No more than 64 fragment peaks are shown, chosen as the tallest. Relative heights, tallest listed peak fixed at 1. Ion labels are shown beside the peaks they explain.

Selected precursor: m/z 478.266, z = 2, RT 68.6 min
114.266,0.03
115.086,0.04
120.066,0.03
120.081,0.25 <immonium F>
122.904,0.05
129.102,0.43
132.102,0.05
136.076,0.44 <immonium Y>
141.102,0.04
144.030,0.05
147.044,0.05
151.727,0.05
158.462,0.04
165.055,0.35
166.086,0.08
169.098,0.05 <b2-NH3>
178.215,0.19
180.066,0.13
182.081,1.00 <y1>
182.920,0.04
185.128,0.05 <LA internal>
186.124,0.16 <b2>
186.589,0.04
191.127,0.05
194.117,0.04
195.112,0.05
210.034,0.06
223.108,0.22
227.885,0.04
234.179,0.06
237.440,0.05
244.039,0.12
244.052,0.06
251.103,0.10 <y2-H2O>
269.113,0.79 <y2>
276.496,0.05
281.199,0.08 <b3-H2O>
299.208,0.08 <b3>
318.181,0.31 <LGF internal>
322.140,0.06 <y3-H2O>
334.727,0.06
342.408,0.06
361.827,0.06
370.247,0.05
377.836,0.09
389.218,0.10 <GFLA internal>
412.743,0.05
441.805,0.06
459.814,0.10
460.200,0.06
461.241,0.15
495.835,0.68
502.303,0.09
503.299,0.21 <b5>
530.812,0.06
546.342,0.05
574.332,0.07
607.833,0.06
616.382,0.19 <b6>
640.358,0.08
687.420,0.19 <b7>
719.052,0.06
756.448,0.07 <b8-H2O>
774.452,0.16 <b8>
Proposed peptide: GKLGFLASY
How sure: confident, 99%
Molecular formula: C46H70N10O12 | Matched intensity: 49% | Cleavages seen: 6 of 8 | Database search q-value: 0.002 | Protein match: Sterol regulatory element-binding protein 2 (SREBF2, Q12772) | Protein positions: 730-738 | Organism: Homo sapiens | Neutral mass: 954.517 Da | Residues whose order the peaks leave open: G1-K2, G4-F5

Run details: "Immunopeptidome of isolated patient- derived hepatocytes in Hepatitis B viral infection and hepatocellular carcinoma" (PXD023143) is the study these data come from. The origin of the sample is Homo sapiens. Sample details: extract: HLA-I bound peptides (immunoprecipitation). The peptides under study were measured in the absence of a protease digestion step. Measured on Orbitrap Fusion Lumos (HCD).